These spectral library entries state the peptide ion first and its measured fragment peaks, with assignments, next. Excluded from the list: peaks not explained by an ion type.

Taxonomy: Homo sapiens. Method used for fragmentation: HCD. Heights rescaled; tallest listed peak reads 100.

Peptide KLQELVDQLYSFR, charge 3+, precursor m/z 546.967
120.081 8 = imm F
136.076 19 = imm Y
158.092 3 = y1-NH3
175.119 13 = y1
215.103 5 = int. VD
242.150 3 = int. LQ
244.093 11 = int. DQ
258.108 3 = int. QE
305.161 6 = y2-NH3
322.188 6 = y2
370.246 5 = b3
371.193 8 = int. LQE
392.193 4 = y3-NH3
409.220 41 = y3
481.278 4 = b4-H2O
499.288 11 = b4
554.269 3 = y4-H2O
555.260 4 = y4-NH3
572.284 100 = y4
584.380 6 = a5
594.363 6 = b5-H2O
612.372 29 = b5
685.367 36 = y5
711.440 20 = b6
796.399 13 = y6-NH3
813.425 9 = y6
826.467 13 = b7
911.426 5 = y7-NH3
928.453 11 = y7
954.525 17 = b8
1067.607 3 = b9
Est. probability: 99%

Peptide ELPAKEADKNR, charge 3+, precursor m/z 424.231
102.054 8 = a1
141.102 10 = int. PA-CO
169.097 12 = int. PA
175.118 6 = y1
200.138 8 = int. AK
215.138 58 = a2
225.119 4 = b2-H2O
243.132 4 = b2
289.162 4 = y2
302.166 4 = y5++
343.520 72 = y9+++
417.257 12 = y3
422.221 4 = y7-NH3++
430.732 26 = y7++
466.250 32 = y8++
514.776 100 = y9++
532.283 6 = y4
603.319 15 = y5
732.360 33 = y6
860.459 17 = y7
931.499 10 = y8
Est. probability: 99%

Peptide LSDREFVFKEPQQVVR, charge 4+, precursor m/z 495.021
120.081 23 = imm F
173.129 7 = a2
175.120 28 = y1
226.119 10 = int. PQ
274.188 16 = y2
276.172 15 = int. FK
354.179 8 = int. PQQ
355.205 11 = y6-NH3++
363.717 22 = y6++
373.257 20 = y3
405.215 14 = int. FKE
492.287 6 = y8++
501.316 33 = y4
565.823 6 = y9++
612.348 12 = y5-NH3
621.997 13 = y15+++
622.330 16 = y15+++ isotope
629.376 10 = y5
709.400 7 = y6-NH3
720.371 6 = a6
726.428 100 = y6
748.366 12 = b6
837.457 7 = y7-H2O
855.470 25 = y7
Est. probability: 99%